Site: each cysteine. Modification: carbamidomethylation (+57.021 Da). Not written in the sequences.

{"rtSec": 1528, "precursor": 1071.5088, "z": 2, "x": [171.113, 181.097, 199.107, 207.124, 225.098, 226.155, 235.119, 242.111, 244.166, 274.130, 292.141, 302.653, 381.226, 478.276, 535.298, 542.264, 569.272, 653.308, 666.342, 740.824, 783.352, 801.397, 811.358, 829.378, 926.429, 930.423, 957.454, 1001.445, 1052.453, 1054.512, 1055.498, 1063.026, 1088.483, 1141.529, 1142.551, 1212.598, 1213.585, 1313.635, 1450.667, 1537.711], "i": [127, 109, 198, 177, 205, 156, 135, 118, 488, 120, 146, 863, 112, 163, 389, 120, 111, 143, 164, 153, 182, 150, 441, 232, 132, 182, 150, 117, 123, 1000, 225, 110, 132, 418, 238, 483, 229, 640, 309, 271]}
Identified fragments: 244.166 [y2 +PK]; 381.226 [y3 +H]; 478.276 [y4 +P]; 535.298 [y5 +G]; 666.342 [y6 +M]; 957.454 [y9 +GSF]; 1054.512 [y10 +P]; 1141.529 [y11 +S]; 1212.598 [y12 +A]; 1313.635 [y13 +T]; 1450.667 [y14 +H]; 1537.711 [y15 +S]; 829.378 [b8]; 930.423 [b9 +T]; 1088.483 [b11 +AS]; 226.155 [y2-H2O]; 242.111 [b3-H2O]; 811.358 [b8-H2O]; 171.113 [TP-CO internal]; 181.097 [TP-H2O internal]; 199.107 [TP internal]; 207.124 [PH-CO internal]; 225.098 [SH internal]; 235.119 [PH internal]; 292.141 [GPH internal]
Putative peptide: ASTPTFSHTASPGSFMGPHPK (99%)
Chemical formula: C95H140N26O29S
Theoretical neutral mass: 2141.0000 Da
Mass error: +1.4 ppm
Cleavages seen: 12 of 20
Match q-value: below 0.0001
Species: Echinococcus multilocularis
Neutral mass: 2141.003 Da
Order taken from the database: A1-F6, G13-F15, P20-K21

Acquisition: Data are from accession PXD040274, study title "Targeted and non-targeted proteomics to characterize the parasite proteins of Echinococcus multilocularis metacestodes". The sample analysed here came from Echinococcus multilocularis. Recorded for this sample: material: metacestode vesicle tissue; method: nanoLC C18, Q Exactive, data-dependent label-free. The digesting enzyme was trypsin. The spectra were recorded with HCD fragmentation.